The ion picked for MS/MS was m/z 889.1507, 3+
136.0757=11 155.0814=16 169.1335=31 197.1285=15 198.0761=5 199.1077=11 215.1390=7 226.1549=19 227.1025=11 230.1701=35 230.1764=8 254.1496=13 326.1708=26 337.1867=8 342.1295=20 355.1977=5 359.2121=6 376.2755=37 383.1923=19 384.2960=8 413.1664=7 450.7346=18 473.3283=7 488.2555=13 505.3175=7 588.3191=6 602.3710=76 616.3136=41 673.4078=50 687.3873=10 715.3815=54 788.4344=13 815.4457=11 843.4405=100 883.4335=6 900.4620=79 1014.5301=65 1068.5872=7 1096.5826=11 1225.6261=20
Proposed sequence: [TMT6plex]-EEQVQGPVELLSIPEDAPEK[TMT6plex]
Certainty: confident
Chemical formula: C112[13C]8H195N25[15N]2O40
Error: +1.5 ppm
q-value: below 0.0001
Protein's organism: Homo sapiens
Precursor neutral mass: 2664.430 Da
Residues the ladder does not order: P7-V8, L10-I13, P14-E15
Identified fragments: 155.08 -> internal GP, 169.13 -> internal PV-CO, 197.13 -> internal PV, 199.11 -> internal PE-CO, 227.10 -> internal PE, 230.17 -> whole tag, 254.15 -> internal GPV, 326.17 -> internal PVE, 342.13 -> internal PED, 359.21 -> b1, 376.28 -> y1, 383.19 -> internal GPVE, 413.17 -> internal PEDA, 488.26 -> b2, 505.32 -> y2, 588.32 -> a3, 602.37 -> y3, 616.31 -> b3, 673.41 -> y4, 687.39 -> a4, 715.38 -> b4, 788.43 -> y5, 815.45 -> a5, 843.44 -> b5, 883.43 -> b6-NH3, 900.46 -> b6, 1014.53 -> y7, 1068.59 -> a8, 1096.58 -> b8, 1225.63 -> b9

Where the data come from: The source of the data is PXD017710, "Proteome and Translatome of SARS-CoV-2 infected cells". Derived from Homo sapiens. Proteins were digested with trypsin. Fragmentation: HCD; instrument: Q Exactive HF.